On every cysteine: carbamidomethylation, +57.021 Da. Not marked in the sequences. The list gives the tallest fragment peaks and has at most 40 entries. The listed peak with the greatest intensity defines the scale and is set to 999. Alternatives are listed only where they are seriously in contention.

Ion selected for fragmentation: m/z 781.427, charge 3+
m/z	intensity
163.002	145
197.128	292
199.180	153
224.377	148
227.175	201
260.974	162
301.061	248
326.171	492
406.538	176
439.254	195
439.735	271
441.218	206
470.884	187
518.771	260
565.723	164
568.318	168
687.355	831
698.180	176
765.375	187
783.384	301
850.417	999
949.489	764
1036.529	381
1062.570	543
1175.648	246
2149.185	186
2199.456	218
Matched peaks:
197.128	b2
199.180	internal LL-28
227.175	internal LL
326.171	b3
439.254	b4
687.355	y5
765.375	b8-18
783.384	b8
850.417	y6
949.489	y7
1036.529	b11-18
1062.570	y8
1175.648	y9
Ranked matches:
- PVEIGAESLASLLIVYPWTQR	high
Formula: C109H172N26O31
Backbone bonds with an ion: 9 of 20
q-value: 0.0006
Neutral mass: 2341.259 Da
Cleavage: one end was not made by the enzyme
Residues the ladder does not order: P1-V2, G5-S8, L9-L12, P17-R21

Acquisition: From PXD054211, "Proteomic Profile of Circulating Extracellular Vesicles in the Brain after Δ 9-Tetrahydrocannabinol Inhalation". Organism of origin: Rattus norvegicus. The sample: strain: Wistar; material: cerebrospinal fluid extracellular vesicles; extract: size-exclusion EV isolation, RIPA lysis, tryptic digest. Cleavage enzyme: trypsin. Instrument of acquisition: Q Exactive HF-X.